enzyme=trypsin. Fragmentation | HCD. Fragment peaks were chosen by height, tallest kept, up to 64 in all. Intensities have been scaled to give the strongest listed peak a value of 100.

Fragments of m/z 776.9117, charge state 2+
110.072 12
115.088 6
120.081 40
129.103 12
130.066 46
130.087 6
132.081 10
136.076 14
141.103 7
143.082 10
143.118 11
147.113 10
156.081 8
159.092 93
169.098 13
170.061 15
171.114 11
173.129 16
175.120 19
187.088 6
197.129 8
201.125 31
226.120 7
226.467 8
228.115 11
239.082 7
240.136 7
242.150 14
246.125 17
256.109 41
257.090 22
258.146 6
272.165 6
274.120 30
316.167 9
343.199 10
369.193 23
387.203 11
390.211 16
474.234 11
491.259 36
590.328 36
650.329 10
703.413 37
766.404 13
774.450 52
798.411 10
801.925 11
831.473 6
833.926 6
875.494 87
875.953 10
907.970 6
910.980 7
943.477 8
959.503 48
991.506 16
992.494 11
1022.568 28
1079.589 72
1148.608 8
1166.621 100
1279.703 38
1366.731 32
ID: WSLSGFTALVTGGTR
Match confidence: very high
PTMs: none
Chemical formula: C70H109N19O21
Explained intensity: 66%
Peak identities: y1 175.120, y4 390.211, y5 491.259, y6 590.328, y7 703.413, y8 774.450, y9 875.494, y10 1022.568, y11 1079.589, y12 1166.621, y13 1279.703, y14 1366.731, b2 274.120, b3 387.203, b4 474.234, y12-H2O 1148.608, b2-H2O 256.109, b3-H2O 369.193, a2 246.125, SL-CO internal 173.129, SL internal 201.125, LSG-H2O internal 240.136, LSG internal 258.146, Imm-F 120.081, Imm-W 159.092